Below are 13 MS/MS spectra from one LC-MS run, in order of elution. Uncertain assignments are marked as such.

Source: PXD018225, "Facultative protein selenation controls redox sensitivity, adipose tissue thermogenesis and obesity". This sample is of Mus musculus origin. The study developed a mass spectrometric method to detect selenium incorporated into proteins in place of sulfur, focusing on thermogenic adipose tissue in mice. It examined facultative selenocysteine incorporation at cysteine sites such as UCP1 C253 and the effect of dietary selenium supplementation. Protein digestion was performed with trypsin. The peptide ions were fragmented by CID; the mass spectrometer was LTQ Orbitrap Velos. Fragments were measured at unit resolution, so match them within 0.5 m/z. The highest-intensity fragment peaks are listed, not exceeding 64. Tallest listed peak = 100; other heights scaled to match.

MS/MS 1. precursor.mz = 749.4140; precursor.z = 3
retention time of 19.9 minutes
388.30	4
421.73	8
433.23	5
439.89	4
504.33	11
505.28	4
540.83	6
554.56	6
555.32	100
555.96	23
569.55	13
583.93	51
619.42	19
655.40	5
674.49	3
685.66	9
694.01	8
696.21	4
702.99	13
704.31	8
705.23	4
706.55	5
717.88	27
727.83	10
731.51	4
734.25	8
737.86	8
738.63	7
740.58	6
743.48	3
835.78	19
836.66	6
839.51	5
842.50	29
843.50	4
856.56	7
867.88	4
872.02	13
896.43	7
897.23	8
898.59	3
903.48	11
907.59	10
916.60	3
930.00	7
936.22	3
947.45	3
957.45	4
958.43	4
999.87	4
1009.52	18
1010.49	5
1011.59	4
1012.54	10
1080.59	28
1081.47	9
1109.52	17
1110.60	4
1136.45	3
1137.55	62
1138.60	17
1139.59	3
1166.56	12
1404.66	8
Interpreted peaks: y2 at 433.23, y3 at 504.33, y7 at 842.50, y7^2 at 421.73, y9 at 1012.54, y10 at 1109.52, y10^2 at 555.32, y11 at 1166.56, y11^2 at 583.93, y12^2 at 619.42, y14^2 at 704.31, y19^2 at 930.00, y20^2 at 958.43, b2 at 388.30, b5 at 655.40, b7 at 839.51, b8 at 896.43, b9 at 1009.52, b10 at 1080.59, b10^2 at 540.83, b11 at 1137.55, b11^2 at 569.55, b13^2 at 674.49, b14 at 1404.66, b14^2 at 702.99, b18^2 at 872.02, b19^2 at 907.59, b14-18^2 at 694.01, b19-18^2 at 898.59, y3 isotope at 505.28, y7 isotope at 843.50, b9 isotope at 1010.49, b10 isotope at 1081.47, y10 isotope at 1110.60, b11 isotope at 1138.60
What it could be: {"(+229.16)-TGPP(+15.99)GPSGIAGPP(+15.99)GPP(+15.99)GAAGK(+229.16)": "more likely than not"}
Measured neutral mass: 2245.220 Da

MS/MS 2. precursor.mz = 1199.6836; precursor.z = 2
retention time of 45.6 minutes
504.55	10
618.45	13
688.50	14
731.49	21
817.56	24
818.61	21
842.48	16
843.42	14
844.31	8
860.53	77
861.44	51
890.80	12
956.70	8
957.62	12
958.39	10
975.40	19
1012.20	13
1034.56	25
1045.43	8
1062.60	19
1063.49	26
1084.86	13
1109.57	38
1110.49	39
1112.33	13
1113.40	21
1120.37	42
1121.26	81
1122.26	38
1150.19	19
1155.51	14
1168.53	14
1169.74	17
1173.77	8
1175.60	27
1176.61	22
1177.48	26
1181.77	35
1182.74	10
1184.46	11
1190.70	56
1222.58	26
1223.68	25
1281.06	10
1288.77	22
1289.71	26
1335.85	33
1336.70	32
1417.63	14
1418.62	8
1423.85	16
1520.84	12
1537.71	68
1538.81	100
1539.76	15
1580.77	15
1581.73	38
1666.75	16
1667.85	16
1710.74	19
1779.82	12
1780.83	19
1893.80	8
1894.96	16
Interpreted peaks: y3 at 618.45, y4 at 731.49, y5 at 860.53, y7 at 1062.60, y8 at 1175.60, y9 at 1288.77, y11 at 1580.77, y13^2 at 1034.56, b2 at 688.50, b3 at 817.56, b5 at 1109.57, b6 at 1222.58, b7 at 1335.85, y5-18 at 842.48, y6-18 at 957.62, y7-17 at 1045.43, b9-17 at 1520.84, y5 isotope at 861.44, y8 isotope at 1176.61, b6 isotope at 1223.68, b7 isotope at 1336.70
What it could be: {"(+229.16)-TK(+229.16)EYELLSDELNQK(+229.16) via the M+1 peak": "almost certain"}
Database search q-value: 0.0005 | From protein: Kinesin-1 heavy chain (Kif5b, Q61768) | Measured neutral mass: 2397.353 Da (M+1 peak)

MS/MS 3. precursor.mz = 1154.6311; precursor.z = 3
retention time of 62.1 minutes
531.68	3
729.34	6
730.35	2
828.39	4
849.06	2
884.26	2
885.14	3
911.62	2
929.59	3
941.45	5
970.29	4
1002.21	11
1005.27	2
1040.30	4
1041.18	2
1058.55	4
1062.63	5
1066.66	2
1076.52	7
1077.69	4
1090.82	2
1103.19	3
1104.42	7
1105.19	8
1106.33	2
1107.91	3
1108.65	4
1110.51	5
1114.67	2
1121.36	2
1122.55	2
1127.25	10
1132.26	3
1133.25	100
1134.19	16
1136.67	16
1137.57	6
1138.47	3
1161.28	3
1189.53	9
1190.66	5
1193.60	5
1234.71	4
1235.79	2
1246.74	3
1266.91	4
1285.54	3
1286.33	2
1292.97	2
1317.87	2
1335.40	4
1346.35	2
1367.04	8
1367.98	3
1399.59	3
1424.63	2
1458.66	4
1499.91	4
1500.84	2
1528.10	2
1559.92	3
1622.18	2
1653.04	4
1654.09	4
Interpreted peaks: y5 at 1062.63, y7 at 1234.71, y14^2 at 1002.21, y17^2 at 1136.67, b5 at 729.34, b6 at 828.39, b7 at 929.59, b8 at 1076.52, b9 at 1189.53, b10 at 1246.74, b12 at 1458.66, b14^2 at 849.06, b24^2 at 1499.91, b8-18 at 1058.55, b20-18^2 at 1133.25, b5 isotope at 730.35, b8 isotope at 1077.69, b9 isotope at 1190.66, y7 isotope at 1235.79
What it could be: {"(+229.16)-LAAEDVTFIGPDTHAIQAM(+15.99)GDK(+229.16)IESK(+229.16) via the M+1 peak": "almost certain"}
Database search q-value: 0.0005 | From protein: Propionyl-CoA carboxylase alpha chain, mitochondrial (Pcca, Q91ZA3) | Measured neutral mass: 3460.871 Da (M+1 peak)

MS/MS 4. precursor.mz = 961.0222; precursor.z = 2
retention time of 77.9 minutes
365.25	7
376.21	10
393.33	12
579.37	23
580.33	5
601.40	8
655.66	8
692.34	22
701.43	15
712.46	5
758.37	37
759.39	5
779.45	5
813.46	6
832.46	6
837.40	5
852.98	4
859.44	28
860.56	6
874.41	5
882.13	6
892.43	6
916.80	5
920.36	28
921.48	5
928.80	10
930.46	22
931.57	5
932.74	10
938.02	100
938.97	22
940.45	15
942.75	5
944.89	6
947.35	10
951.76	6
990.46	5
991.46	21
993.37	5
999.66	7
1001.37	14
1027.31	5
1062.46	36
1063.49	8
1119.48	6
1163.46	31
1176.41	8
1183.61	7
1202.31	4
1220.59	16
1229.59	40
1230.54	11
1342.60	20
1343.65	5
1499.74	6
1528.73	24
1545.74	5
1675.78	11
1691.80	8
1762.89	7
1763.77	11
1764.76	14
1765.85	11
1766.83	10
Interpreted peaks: y1 at 376.21, y4 at 701.43, y5 at 758.37, y6 at 859.44, y7 at 930.46, y8 at 1001.37, y9 at 1229.59, y10 at 1342.60, y11 at 1528.73, b1 at 393.33, b2 at 579.37, b3 at 692.34, b4 at 920.36, b5 at 991.46, b6 at 1062.46, b7 at 1163.46, b8 at 1220.59, b11 at 1545.74, a1 at 365.25, a4 at 892.43, b2 isotope at 580.33, y5 isotope at 759.39, y6 isotope at 860.56, b4 isotope at 921.48, y7 isotope at 931.57, b6 isotope at 1063.49, y9 isotope at 1230.54, y10 isotope at 1343.65
What it could be: {"(+229.16)-YWLC(+125.05)AATGPS(+27.99)IK(+229.16)": "highly likely"}
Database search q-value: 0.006 | From protein: Small ribosomal subunit protein RACK1 (Rack1, P68040) | Measured neutral mass: 1920.030 Da

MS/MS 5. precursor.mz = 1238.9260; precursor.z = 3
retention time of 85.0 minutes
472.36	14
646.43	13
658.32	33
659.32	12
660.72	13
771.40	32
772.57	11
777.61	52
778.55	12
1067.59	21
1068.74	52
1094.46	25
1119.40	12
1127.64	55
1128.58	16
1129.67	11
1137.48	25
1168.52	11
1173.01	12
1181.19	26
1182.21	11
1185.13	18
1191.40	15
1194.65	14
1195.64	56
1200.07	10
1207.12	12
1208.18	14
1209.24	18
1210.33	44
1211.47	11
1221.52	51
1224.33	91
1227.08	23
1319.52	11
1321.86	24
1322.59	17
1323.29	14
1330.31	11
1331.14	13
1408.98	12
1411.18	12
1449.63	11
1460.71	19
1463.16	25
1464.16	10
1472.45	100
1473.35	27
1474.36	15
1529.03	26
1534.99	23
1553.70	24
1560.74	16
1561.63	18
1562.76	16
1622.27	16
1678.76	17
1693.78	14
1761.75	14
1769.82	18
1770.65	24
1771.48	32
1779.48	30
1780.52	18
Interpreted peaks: y4 at 646.43, y9 at 1319.52, y11 at 1553.70, y11^2 at 777.61, y17^2 at 1127.64, y18^2 at 1185.13, y23^2 at 1472.45, y24^2 at 1529.03, y26^2 at 1678.76, b2 at 472.36, b3 at 658.32, b4 at 771.40, b10 at 1460.71, b19^2 at 1227.08, b23^2 at 1534.99, b26^2 at 1770.65, b3 isotope at 659.32, b4 isotope at 772.57
What it could be: {"(+229.16)-ELWIPFNSEDSQQLEDAYGSGK(+229.16)DC(+125.05)NER via the M+1 peak": "highly likely"}
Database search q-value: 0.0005 | From protein: Triacylglycerol hydrolase DDHD2 (Ddhd2, Q80Y98) | Measured neutral mass: 3713.756 Da (M+1 peak)

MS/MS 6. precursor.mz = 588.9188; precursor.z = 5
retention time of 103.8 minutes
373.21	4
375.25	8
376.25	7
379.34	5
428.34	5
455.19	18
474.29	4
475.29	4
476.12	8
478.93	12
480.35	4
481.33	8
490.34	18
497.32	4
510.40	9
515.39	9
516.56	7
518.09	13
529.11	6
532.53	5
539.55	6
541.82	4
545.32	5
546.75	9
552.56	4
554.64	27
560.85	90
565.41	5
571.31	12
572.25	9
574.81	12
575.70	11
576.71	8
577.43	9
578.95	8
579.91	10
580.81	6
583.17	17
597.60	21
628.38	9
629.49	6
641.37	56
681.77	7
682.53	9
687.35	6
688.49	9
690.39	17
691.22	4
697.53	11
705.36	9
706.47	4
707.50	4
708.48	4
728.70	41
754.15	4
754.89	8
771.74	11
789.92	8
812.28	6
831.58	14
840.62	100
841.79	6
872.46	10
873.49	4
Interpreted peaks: y10^3 at 478.93, y12^3 at 554.64, y13^3 at 597.60, y14^3 at 641.37, y16^3 at 728.70, b3 at 515.39, b4 at 628.38, b6 at 872.46, b10^2 at 697.53, b3-18 at 497.32, b10-18^2 at 688.49, b6 isotope at 873.49
What it could be: {"(+229.16)-VVSLEDFMENLAPSHWPPEK(+229.16)R via the M+1 peak": "more likely than not", "(+229.16)-VVSLEDFMEN(+0.98)LAPSHWPPEK(+229.16)R": "less likely"}
Measured neutral mass: 2939.558 Da (M+1 peak)

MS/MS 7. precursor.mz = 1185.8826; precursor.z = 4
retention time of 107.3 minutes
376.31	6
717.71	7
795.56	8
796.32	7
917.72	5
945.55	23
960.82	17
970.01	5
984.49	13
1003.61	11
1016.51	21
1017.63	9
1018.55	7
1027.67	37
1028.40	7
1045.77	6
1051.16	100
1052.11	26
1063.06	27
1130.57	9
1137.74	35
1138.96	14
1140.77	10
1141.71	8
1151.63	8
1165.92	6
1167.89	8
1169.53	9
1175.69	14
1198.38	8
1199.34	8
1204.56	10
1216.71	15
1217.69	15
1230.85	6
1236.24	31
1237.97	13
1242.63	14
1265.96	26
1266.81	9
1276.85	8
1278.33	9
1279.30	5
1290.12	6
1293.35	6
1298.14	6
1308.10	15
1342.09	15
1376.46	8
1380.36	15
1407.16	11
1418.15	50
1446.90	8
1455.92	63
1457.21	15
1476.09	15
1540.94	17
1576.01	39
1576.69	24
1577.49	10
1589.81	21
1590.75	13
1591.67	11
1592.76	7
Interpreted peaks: y1 at 376.31, y4 at 717.71, y5 at 945.55, y6 at 1016.51, y8 at 1216.71, y11 at 1589.81, y11^2 at 795.56, y18^2 at 1130.57, y19^2 at 1165.92, b20^3 at 960.82, b21^2 at 1476.09, b21^3 at 984.49, b22^3 at 1027.67, b23^2 at 1576.01, b23^3 at 1051.16, b25^3 at 1137.74, b27^3 at 1204.56, b29^3 at 1265.96, b31^3 at 1380.36, b32^3 at 1418.15, b7-18 at 1217.69, y6 isotope at 1017.63, y11 isotope at 1590.75
What it could be: {"(+229.16)-TSDSK(+229.16)EEIK(+229.16)EPESFNAAAQEAEAPYISIAC(+125.05)DLIK(+229.16) via the M+1 peak": "more likely than not", "(+229.16)-TSDSK(+229.16)EEIK(+229.16)EPESFN(+0.98)AAAQEAEAPYISIAC(+125.05)DLIK(+229.16)": "less likely"}
From protein: Reticulon-4 (Rtn4, Q99P72) | Measured neutral mass: 4739.501 Da (M+1 peak)

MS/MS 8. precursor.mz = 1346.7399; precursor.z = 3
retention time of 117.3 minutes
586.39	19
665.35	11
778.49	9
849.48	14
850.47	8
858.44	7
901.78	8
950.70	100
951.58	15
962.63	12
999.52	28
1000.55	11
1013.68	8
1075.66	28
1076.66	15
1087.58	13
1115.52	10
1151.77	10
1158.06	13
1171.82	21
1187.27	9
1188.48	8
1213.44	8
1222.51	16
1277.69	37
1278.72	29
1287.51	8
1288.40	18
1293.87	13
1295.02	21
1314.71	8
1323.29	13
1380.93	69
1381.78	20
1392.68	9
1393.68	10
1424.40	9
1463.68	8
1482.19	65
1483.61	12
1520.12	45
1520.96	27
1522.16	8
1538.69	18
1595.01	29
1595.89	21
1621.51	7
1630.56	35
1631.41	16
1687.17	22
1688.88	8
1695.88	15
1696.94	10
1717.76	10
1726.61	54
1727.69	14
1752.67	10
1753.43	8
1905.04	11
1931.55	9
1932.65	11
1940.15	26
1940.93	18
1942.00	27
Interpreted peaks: y4 at 665.35, y5 at 778.49, y6 at 849.48, y7 at 962.63, y8 at 1075.66, y10 at 1277.69, y11 at 1392.68, y12 at 1463.68, y14 at 1695.88, y21^2 at 1520.12, y21^3 at 1013.68, y25^2 at 1726.61, b4 at 586.39, b8 at 999.52, b12^2 at 950.70, b14^2 at 1115.52, b15^2 at 1171.82, b18^2 at 1323.29, b19^2 at 1380.93, b20^2 at 1424.40, b21^2 at 1482.19, b22^2 at 1538.69, b23^2 at 1595.01, b24^2 at 1630.56, b24^3 at 1087.58, b25^2 at 1687.17, b26^2 at 1752.67, y6 isotope at 850.47, b8 isotope at 1000.55, y8 isotope at 1076.66, y10 isotope at 1278.72, y14 isotope at 1696.94
What it could be: {"(+229.16)-GSVLPNSDK(+229.16)K(+229.16)ADC(+125.05)TITMADSDLLALMTGK(+229.16) via the M+1 peak": "almost certain"}
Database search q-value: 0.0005 | From protein: Sterol carrier protein 2 (Scp2, P32020) | Measured neutral mass: 4037.198 Da (M+1 peak)

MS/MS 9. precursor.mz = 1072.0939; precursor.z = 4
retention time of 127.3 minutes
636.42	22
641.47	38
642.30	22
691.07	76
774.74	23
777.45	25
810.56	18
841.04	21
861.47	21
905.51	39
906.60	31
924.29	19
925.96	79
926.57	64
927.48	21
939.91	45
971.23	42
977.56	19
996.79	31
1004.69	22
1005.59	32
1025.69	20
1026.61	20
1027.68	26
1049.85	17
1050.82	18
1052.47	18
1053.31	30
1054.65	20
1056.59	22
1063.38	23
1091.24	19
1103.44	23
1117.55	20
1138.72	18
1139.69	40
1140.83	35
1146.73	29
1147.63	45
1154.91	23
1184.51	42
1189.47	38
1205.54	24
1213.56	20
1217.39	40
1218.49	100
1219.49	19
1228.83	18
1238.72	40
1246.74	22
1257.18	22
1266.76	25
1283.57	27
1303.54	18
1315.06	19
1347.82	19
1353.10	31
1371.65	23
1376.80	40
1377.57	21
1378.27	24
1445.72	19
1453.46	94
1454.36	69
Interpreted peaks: no ion series assigned
What it could be: no confident match
Measured neutral mass: 4284.346 Da

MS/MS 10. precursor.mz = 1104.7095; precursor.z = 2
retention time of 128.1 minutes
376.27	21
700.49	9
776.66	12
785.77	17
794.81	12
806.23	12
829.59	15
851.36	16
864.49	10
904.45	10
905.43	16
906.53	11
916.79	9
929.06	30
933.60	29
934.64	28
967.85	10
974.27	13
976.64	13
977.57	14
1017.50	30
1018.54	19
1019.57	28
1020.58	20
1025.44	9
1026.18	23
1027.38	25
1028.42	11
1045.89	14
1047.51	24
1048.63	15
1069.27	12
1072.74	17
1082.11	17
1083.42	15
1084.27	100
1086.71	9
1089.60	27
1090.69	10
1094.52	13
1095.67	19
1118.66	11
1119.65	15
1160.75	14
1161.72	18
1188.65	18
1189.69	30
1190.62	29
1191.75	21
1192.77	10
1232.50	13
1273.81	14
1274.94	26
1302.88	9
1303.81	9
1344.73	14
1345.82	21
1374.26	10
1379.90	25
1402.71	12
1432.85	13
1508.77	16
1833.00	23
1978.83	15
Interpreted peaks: y1 at 376.27, y5 at 776.66, y8 at 1047.51, y9 at 1118.66, b2 at 700.49, b3 at 829.59, b4 at 976.64, b5 at 1089.60, b6 at 1160.75, b7 at 1273.81, b8 at 1344.73, b5-17 at 1072.74, y8 isotope at 1048.63, b5 isotope at 1090.69
What it could be: {"(+229.16)-LK(+229.16)EFLALASSSLLK(+229.16) via the M+1 peak": "almost certain"}
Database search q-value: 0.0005 | From protein: Nck-associated protein 1 (Nckap1, P28660) | Measured neutral mass: 2207.404 Da (M+1 peak)

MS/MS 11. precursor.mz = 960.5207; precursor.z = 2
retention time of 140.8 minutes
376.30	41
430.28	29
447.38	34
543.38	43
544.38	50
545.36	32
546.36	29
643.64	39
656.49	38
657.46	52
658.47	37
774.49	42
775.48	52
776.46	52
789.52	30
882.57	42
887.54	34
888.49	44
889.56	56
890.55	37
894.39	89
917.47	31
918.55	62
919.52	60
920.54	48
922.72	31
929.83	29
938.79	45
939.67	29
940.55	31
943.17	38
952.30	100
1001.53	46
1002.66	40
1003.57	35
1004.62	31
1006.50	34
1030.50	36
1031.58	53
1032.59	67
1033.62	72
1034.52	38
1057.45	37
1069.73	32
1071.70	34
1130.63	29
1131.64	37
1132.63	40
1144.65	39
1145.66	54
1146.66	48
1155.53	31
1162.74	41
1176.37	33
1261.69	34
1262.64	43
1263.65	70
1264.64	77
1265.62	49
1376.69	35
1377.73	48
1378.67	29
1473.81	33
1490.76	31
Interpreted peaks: no ion series assigned
What it could be: not identified
Measured neutral mass: 1919.027 Da

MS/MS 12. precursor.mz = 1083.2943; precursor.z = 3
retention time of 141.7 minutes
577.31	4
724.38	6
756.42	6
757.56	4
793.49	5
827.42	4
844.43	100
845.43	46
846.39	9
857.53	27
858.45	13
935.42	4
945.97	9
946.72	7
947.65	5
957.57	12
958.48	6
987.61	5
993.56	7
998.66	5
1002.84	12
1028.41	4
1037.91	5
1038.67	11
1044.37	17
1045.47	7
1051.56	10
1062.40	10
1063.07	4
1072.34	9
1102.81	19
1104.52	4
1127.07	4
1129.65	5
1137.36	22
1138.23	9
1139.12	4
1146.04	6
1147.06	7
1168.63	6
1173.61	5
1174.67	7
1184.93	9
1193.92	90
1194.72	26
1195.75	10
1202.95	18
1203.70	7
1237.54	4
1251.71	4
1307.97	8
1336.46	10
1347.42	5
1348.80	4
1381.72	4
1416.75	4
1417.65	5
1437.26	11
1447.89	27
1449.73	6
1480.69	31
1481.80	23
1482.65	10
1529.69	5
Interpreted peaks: y3 at 577.31, y6 at 844.43, y7 at 957.57, y9 at 1173.61, y20^2 at 1147.06, b11 at 1381.72, b12 at 1480.69, b16^2 at 945.97, b17^2 at 1002.84, b19^2 at 1102.81, b20^2 at 1146.04, b21^2 at 1202.95, b24^2 at 1336.46, b26^2 at 1437.26, b17-18^2 at 993.56, b20-18^2 at 1137.36, b21-18^2 at 1193.92, y6 isotope at 845.43, y7 isotope at 958.48, b12 isotope at 1481.80
What it could be: {"(+229.16)-LTALQ(+0.98)TPPNNTVPTLVLAESLPGLNSK(+229.16)": "less likely", "(+229.16)-LTALQTPPNN(+0.98)TVPTLVLAESLPGLNSK(+229.16)": "less likely", "(+229.16)-LTALQTPPN(+0.98)NTVPTLVLAESLPGLNSK(+229.16)": "less likely"}
From protein: 4-hydroxyphenylpyruvate dioxygenase-like protein (Hpdl, Q8K248) | Measured neutral mass: 3246.861 Da

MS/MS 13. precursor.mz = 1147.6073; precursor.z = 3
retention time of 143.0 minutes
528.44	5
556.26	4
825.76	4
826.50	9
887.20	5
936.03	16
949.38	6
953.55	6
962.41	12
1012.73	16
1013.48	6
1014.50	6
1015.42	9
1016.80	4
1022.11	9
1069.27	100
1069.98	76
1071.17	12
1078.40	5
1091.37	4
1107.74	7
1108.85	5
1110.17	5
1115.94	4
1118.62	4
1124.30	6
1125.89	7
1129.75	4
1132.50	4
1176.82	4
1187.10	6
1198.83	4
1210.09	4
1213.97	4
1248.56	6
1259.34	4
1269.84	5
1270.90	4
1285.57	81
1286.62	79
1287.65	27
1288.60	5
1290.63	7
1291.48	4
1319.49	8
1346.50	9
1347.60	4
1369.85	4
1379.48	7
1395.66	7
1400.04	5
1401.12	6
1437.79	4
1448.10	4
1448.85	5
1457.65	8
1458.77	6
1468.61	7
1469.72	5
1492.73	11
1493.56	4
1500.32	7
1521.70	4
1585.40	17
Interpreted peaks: y5 at 528.44, y12 at 1285.57, b17^2 at 1022.11, b25^2 at 1457.65, b26^2 at 1492.73, b28^2 at 1585.40, b16-18^2 at 962.41, b18-18^2 at 1069.98, y18^2 or b15^2 at 936.03, y12 isotope at 1286.62
What it could be: {"(+229.16)-MN(+0.98)EPLASYLGYTVNSATIPGDVLYIAGQPR": "less likely", "(+229.16)-MNEPLASYLGYTVNSATIPGDVLYIAGQPR via the M+1 peak": "less likely", "(+229.16)-MNEPLASYLGYTVN(+0.98)SATIPGDVLYIAGQPR": "less likely"}
Measured neutral mass: 3439.800 Da